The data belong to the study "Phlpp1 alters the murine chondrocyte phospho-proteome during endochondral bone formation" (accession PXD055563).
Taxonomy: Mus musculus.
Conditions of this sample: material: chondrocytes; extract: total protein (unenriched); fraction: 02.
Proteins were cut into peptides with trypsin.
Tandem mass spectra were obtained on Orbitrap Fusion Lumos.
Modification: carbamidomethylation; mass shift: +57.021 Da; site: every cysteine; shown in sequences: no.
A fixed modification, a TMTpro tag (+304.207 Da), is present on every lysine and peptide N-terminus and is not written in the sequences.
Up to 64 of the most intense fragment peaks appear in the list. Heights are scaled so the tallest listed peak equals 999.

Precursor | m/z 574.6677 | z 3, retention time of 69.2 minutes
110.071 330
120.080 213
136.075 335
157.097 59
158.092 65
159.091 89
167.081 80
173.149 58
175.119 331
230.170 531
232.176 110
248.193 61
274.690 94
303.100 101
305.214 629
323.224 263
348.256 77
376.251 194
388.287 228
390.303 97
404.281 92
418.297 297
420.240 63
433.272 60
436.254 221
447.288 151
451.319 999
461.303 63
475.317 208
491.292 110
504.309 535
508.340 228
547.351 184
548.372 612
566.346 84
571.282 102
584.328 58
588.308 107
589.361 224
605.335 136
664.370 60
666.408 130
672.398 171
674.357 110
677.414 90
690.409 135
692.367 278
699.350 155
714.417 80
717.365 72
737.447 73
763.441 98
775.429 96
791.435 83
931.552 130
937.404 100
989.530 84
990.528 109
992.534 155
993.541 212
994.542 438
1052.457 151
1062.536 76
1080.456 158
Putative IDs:
1. WNSVPPASAGK	almost certain
Chemical formula: C66[13C]14H126N16[15N]4O21 | Calculated monoisotopic mass: 1720.9757 Da | Explained intensity: 28% | Protein match: Protein LYRIC (Mtdh, Q80WJ7) | Position in protein: 301-311 | Protein's organism: Mus musculus | Order taken from the database: S8-A9
Ion assignments:
159.09	imm. W
305.21	cleaved tag
451.32	y1
491.29	b1
508.34	y2
588.31	b2-NH3
605.34	b2
664.37	a3
666.41	y4
674.36	b3-H2O
692.37	b3
737.45	y5
763.44	a4
791.44	b4
931.55	y7